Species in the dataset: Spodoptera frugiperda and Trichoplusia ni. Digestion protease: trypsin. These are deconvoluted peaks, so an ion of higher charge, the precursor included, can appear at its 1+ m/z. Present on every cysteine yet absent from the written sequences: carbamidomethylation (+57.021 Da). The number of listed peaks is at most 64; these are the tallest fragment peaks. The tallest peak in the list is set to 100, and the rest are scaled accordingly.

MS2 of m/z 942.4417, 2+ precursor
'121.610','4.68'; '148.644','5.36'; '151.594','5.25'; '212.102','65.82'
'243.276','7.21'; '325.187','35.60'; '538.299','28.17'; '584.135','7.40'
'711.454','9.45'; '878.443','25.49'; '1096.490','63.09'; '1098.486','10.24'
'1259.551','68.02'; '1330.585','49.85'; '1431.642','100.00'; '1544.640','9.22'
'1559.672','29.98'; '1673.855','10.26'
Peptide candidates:
1. PNLQTAYGEQEDTVYR (90%)
PTMs: none
Mass error: -0.5 ppm
Bonds covered: 7 of 15
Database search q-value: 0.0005
Measured neutral mass: 1882.869 Da
Residues the ladder does not order: P1-N2, G8-D12, T13-R16
Matched peaks:
'121.610','4.68' <n/a>; '148.644','5.36' <n/a>; '151.594','5.25' <n/a>; '212.102','65.82' <b2>
'243.276','7.21' <n/a>; '325.187','35.60' <b3>; '538.299','28.17' <y4>; '584.135','7.40' <n/a>
'711.454','9.45' <n/a>; '878.443','25.49' <n/a>; '1096.490','63.09' <y9>; '1098.486','10.24' <n/a>
'1259.551','68.02' <y10>; '1330.585','49.85' <y11>; '1431.642','100.00' <y12>; '1544.640','9.22' <n/a>
'1559.672','29.98' <n/a>; '1673.855','10.26' <n/a>